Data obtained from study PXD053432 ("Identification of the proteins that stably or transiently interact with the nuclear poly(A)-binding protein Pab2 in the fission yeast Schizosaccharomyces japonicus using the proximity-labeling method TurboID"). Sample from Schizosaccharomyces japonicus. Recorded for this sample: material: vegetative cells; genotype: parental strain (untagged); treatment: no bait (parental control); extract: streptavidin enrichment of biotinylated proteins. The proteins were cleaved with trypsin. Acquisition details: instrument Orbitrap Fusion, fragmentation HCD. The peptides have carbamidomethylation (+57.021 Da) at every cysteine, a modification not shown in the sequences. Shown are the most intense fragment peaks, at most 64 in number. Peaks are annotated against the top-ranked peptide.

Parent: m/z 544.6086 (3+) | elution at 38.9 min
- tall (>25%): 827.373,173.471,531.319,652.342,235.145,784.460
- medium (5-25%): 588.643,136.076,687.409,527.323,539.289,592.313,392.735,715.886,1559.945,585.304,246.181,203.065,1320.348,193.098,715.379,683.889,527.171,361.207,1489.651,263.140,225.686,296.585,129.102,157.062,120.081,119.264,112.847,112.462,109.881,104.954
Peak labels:
ion	m/z
y2 +VK	246.181
y3 +D	361.207
y5 +GL	531.319
y7 +GV	687.409
y8 +P	784.460
y8++	392.735
y11++ +HM(+15.99)T	585.304
y13++ +FI	715.379
b2 +SD	203.065
y1-H2O	129.102
imm(F)	120.081
y13++ isotope	715.886
Call: SDFIHM(+15.99)TPGVGLDVK
Estimated confidence: 0.99
Next best: none in contention
Calculated mass: 1630.8025 Da; Precursor mass error: +0.9 ppm; Intensity explained: 28%; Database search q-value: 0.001; Source protein: Orotidine 5'-phosphate decarboxylase (ura4, B6K3I0)